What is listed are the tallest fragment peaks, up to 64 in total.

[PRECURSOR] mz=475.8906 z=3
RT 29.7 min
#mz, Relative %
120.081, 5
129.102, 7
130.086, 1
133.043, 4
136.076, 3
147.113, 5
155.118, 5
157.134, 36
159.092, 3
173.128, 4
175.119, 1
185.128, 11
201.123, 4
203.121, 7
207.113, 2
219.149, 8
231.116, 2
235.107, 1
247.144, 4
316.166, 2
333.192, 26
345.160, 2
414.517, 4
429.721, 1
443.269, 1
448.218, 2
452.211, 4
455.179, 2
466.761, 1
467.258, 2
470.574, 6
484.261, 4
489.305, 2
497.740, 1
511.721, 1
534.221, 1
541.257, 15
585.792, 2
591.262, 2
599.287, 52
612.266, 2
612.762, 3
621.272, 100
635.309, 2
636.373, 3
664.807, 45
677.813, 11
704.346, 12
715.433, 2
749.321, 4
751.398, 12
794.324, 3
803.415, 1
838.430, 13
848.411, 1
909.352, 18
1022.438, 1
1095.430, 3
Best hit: ALC[Carbamidomethyl]SQRFDDWK (99%)
Theoretical neutral mass: 1424.6507 Da
Explained intensity: 51%
Bond coverage: 7 of 10
Precursor neutral mass: 1424.650 Da
Residues whose order the peaks leave open: Q5-D8
Identified fragments:
147.113  y1
333.192  y2
448.218  y3
497.740  y7++
541.257  y8++
621.272  y9++
414.517  y9+++
677.813  y10++
452.211  y10+++
185.128  b2
345.160  b3
129.102  y1-H2O
130.086  y1-NH3
316.166  y2-NH3
848.411  y6-H2O
612.266  y9-H2O++
612.762  y9-NH3++
157.134  a2
120.081  imm. F
133.043  imm. C(cam)
159.092  imm. W

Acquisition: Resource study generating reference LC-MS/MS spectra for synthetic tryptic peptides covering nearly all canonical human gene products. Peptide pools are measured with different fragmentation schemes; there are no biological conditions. Experimental condition: run type: standard. Fragment ions were generated by HCD. Origin: chemical peptide synthesis.